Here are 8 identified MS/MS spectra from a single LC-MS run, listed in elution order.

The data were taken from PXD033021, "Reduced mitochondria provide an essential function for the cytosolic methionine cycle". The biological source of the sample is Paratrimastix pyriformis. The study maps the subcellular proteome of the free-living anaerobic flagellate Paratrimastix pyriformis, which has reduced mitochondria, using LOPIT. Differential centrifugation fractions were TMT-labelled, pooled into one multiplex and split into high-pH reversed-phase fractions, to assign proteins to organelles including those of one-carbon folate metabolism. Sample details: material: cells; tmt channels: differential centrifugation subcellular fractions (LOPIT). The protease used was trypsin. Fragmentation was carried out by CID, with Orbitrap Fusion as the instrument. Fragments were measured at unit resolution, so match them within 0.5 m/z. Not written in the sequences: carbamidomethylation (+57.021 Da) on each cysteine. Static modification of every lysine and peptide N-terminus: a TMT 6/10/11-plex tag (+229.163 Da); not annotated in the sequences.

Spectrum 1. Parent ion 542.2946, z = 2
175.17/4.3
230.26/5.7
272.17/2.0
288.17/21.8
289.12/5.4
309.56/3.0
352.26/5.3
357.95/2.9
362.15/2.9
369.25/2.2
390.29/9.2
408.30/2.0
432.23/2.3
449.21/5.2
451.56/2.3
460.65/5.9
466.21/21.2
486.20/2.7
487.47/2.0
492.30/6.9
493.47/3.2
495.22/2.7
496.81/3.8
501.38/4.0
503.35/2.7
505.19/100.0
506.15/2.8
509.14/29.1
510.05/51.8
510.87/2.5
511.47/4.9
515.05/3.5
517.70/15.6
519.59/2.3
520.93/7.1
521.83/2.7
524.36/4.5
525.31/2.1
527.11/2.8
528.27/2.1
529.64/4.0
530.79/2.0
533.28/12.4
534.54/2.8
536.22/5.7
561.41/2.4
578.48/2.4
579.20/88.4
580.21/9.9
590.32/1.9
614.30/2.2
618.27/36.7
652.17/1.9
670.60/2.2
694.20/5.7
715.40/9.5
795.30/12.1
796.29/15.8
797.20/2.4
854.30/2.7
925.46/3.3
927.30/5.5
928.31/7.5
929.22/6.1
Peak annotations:
175.17 → y1
272.17 → y2
352.26 → y3-17
362.15 → a1
369.25 → y3
390.29 → b1
449.21 → y4-17
466.21 → y4
505.19 → b2
506.15 → b2 M+1
533.28 → p-18(2+)
579.20 → y5
580.21 → y5 M+1
590.32 → a3
618.27 → b3
715.40 → b4
Interpretation: CDLPPPR
Certainty: high
Not ruled out: none close
Chemical formula: C44[13C]4H79N12[15N]O13S
Monoisotopic mass: 1082.5746 Da
Matched intensity: 51%
Order not fixed by the main ion series: none

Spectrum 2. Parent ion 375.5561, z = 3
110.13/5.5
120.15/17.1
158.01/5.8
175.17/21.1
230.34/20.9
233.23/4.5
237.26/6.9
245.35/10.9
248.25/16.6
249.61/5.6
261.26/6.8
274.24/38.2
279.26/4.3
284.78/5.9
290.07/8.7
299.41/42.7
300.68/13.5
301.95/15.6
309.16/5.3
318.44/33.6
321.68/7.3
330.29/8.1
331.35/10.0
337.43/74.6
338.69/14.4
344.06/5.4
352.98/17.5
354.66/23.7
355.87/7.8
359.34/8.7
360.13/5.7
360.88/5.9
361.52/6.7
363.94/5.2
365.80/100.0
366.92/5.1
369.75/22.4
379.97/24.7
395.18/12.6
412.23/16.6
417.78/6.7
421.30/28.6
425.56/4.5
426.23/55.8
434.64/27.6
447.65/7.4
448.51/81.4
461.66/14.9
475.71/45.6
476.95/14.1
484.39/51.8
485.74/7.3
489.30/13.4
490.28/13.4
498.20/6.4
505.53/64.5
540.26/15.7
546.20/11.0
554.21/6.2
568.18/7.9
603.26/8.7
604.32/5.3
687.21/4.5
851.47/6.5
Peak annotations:
120.15 → imm(F)
175.17 → y1
274.24 → y2
279.26 → b3(2+)
284.78 → y4(2+)
352.98 → b4(2+)
369.75 → p-18(3+)
421.30 → y3
426.23 → b5(2+)
475.71 → b6(2+)
540.26 → b3-17
851.47 → b5
Interpretation: RGNFFVR
Certainty: high
Not ruled out: none close
Chemical formula: C49[13C]4H82N15[15N]O11
Monoisotopic mass: 1123.6454 Da
Matched intensity: 24%
Order not fixed by the main ion series: R1-N3

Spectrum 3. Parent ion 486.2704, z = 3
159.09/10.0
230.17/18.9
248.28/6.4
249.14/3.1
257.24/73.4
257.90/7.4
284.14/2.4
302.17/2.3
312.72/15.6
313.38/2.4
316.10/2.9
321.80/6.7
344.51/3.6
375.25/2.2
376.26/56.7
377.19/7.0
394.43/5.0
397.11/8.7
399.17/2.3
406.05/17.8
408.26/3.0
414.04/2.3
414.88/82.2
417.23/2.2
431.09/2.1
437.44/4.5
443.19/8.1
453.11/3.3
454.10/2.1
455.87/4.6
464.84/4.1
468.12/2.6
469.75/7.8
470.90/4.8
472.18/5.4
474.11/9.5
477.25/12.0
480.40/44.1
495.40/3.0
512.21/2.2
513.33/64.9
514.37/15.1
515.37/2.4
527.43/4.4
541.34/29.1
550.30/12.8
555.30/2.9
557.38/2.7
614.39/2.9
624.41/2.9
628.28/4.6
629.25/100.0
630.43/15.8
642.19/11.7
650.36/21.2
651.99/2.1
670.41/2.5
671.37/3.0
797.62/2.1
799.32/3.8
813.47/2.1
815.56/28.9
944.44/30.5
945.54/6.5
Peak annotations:
159.09 → imm(W)
257.24 → y2(2+)
316.10 → a1
376.26 → y1
377.19 → y1 M+1
406.05 → y4-18(2+) or y4-17(2+)
408.26 → b5(2+)
414.88 → y4(2+)
443.19 → b2
472.18 → y5(2+)
480.40 → p-18(3+)
513.33 → y2
541.34 → b7(2+)
557.38 → y7(2+)
624.41 → y3-18
629.25 → b4
630.43 → b4 M+1
642.19 → y3
815.56 → b5
944.44 → b6
945.54 → b6 M+1
Interpretation: NVADWEHK
Certainty: high
Not ruled out: none close
Chemical formula: C60[13C]8H103N15[15N]2O18
Monoisotopic mass: 1455.7876 Da
Matched intensity: 72%
Order not fixed by the main ion series: none

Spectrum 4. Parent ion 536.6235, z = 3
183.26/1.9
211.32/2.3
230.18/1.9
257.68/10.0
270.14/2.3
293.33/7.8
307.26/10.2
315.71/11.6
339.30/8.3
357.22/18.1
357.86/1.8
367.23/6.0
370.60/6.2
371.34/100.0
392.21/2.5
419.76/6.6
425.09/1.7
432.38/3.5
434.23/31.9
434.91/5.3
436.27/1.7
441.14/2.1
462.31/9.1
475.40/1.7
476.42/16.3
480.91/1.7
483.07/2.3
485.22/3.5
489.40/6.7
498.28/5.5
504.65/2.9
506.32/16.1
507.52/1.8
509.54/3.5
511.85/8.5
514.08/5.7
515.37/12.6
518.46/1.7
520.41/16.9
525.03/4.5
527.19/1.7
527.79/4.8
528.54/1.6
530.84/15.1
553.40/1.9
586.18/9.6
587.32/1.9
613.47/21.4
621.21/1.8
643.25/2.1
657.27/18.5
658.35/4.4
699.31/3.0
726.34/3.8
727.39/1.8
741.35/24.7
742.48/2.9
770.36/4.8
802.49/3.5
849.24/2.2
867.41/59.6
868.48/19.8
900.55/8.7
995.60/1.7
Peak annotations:
257.68 → b2(2+)
307.26 → b3(2+)
367.23 → b1
371.34 → b4(2+)
419.76 → b5(2+)
434.23 → y7(2+)
476.42 → b6(2+)
485.22 → y3
498.28 → y8(2+)
511.85 → b7(2+)
514.08 → b2
530.84 → p-18(3+)
586.18 → y4
587.32 → y4 M+1
657.27 → y5
658.35 → y5 M+1
741.35 → b4
742.48 → b4 M+1
770.36 → y6
867.41 → y7
868.48 → y7 M+1
Interpretation: HM[Oxidation]VQPLATYFR
Certainty: high
Not ruled out: none close
Chemical formula: C71[13C]4H115N18[15N]O18S
Monoisotopic mass: 1606.8493 Da
Matched intensity: 62%
Order not fixed by the main ion series: Y9-R11

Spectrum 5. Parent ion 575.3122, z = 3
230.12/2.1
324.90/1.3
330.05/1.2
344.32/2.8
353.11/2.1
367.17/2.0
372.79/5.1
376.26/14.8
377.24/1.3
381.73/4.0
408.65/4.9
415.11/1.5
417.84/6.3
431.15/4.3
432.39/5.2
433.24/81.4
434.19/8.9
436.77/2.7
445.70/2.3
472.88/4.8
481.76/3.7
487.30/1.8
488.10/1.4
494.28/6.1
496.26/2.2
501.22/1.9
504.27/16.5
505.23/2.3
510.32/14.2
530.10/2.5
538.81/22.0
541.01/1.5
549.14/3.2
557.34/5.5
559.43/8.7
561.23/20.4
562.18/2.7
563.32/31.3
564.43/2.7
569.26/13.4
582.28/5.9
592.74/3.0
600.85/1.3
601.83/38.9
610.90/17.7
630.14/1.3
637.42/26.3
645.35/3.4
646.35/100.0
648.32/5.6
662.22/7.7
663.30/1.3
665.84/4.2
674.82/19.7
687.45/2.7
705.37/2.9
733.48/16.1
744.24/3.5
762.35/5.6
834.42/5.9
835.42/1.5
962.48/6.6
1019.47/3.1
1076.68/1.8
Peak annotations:
353.11 → y6(2+)
376.26 → y1
377.24 → y1 M+1
381.73 → y7(2+)
433.24 → y2
434.19 → y2 M+1
445.70 → y8(2+)
481.76 → b7(2+)
496.26 → y9(2+)
504.27 → y3
505.23 → y3 M+1
510.32 → b8(2+)
538.81 → b9(2+)
549.14 → b3
561.23 → y4
562.18 → y4 M+1
569.26 → p-18(3+)
582.28 → b10(2+)
601.83 → b11-18(2+)
610.90 → b11(2+)
637.42 → b12-18(2+)
646.35 → b12(2+)
648.32 → y5
662.22 → b4
663.30 → b4 M+1
665.84 → b13-18(2+)
674.82 → b13(2+)
705.37 → y6
733.48 → b5
762.35 → y7
834.42 → b6
835.42 → b6 M+1
962.48 → b7
1019.47 → b8
Interpretation: MGMIATQGGSGAGK
Certainty: high
Not ruled out: none close
Chemical formula: C66[13C]8H128N18[15N]2O22S2
Monoisotopic mass: 1722.9163 Da
Matched intensity: 80%
Order not fixed by the main ion series: M1-M3

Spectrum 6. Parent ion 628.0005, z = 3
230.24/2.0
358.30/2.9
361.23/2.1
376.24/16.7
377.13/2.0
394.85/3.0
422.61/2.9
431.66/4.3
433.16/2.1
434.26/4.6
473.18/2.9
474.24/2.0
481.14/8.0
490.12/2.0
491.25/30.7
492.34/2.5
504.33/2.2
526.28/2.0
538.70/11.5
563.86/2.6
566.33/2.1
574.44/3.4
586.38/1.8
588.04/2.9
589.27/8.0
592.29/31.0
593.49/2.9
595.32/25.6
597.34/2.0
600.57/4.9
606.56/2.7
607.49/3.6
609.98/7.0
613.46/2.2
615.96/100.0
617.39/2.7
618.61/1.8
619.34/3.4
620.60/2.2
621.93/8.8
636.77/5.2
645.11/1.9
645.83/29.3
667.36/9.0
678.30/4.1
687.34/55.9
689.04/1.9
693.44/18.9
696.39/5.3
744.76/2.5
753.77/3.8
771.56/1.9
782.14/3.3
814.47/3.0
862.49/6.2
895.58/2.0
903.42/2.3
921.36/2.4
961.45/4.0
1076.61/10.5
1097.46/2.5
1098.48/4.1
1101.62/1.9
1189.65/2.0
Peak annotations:
358.30 → y1-18
376.24 → y1
377.13 → y1 M+1
434.26 → b2
481.14 → b7(2+)
491.25 → y2
492.34 → y2 M+1
538.70 → b8(2+)
574.44 → y3-18
592.29 → y3
593.49 → y3 M+1
595.32 → b9(2+)
621.93 → p-18(3+)
645.83 → b10(2+)
667.36 → y10-18(2+)
687.34 → b11-18(2+)
693.44 → y4
696.39 → b11(2+)
862.49 → b6
961.45 → b7
1076.61 → b8
1189.65 → b9
Interpretation: GM[Oxidation]PTTEVDLTTDK
Certainty: high
Not ruled out: none close
Chemical formula: C74[13C]8H138N16[15N]2O29S
Monoisotopic mass: 1880.9807 Da
Matched intensity: 57%
Order not fixed by the main ion series: G1-M2, P3-E6

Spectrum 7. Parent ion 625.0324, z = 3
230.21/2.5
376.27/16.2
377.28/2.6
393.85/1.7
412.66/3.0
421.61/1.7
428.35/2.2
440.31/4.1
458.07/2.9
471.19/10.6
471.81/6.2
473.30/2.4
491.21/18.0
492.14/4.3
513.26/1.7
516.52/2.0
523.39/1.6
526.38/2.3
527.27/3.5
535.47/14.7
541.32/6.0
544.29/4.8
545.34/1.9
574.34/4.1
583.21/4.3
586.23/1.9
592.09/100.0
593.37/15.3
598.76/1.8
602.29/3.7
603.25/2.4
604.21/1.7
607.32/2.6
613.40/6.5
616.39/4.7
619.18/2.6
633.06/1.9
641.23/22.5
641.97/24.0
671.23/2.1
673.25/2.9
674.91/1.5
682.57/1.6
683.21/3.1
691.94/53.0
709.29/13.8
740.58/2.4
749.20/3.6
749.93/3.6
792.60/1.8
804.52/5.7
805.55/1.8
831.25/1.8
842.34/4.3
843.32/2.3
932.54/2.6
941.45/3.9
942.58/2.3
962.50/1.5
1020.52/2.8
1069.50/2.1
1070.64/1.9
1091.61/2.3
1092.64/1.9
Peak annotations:
376.27 → y1
377.28 → y1 M+1
471.19 → b7(2+)
473.30 → y2-18
491.21 → y2
492.14 → y2 M+1
527.27 → b3-17
535.47 → b8(2+)
544.29 → b3
545.34 → b3 M+1
574.34 → y3-18
592.09 → y3 or b9(2+)
641.23 → b4 or b10(2+)
673.25 → y4-18
691.94 → b11(2+)
804.52 → y5
805.55 → y5 M+1
842.34 → b6
843.32 → b6 M+1
932.54 → y6
941.45 → b7
942.58 → b7 M+1
1069.50 → b8
Interpretation: ISNPSNVQLVTDK
Certainty: high
Not ruled out: none close
Chemical formula: C76[13C]8H143N19[15N]2O26
Monoisotopic mass: 1872.0722 Da
Matched intensity: 65%
Order not fixed by the main ion series: I1-N3, P4-N6, L9-T11

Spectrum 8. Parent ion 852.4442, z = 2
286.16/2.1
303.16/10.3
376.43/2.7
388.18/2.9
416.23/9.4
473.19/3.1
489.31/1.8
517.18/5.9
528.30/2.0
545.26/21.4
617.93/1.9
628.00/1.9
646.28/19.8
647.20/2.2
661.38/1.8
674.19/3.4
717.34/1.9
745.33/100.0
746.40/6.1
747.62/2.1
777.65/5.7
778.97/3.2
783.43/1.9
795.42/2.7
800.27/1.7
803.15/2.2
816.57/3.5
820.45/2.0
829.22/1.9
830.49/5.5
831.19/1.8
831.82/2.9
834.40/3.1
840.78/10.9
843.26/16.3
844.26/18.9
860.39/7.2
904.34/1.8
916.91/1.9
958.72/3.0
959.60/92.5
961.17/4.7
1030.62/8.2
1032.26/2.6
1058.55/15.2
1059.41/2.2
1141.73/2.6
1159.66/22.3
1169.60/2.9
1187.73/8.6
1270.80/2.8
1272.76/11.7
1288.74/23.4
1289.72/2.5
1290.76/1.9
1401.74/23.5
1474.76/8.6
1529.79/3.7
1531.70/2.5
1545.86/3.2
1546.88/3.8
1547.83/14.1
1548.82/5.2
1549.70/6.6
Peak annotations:
286.16 → y2-17
303.16 → y2
388.18 → a1
416.23 → b1
489.31 → a2
517.18 → b2
545.26 → y4
646.28 → b3
647.20 → b3 M+1
674.19 → y5
745.33 → y6 or b4
816.57 → a5
860.39 → y7
959.60 → y8
1030.62 → b7
1058.55 → y9
1059.41 → y9 M+1
1141.73 → b8-18
1159.66 → b8
1169.60 → y10-18
1187.73 → y10
1270.80 → y11-18
1272.76 → b9
1288.74 → y11
1289.72 → y11 M+1
1401.74 → b10
1529.79 → b11
Interpretation: WTEVVDAELEQR
Certainty: high
Not ruled out: none close
Chemical formula: C72[13C]4H119N18[15N]O25
Monoisotopic mass: 1702.8729 Da
Matched intensity: 72%
Order not fixed by the main ion series: D6-A7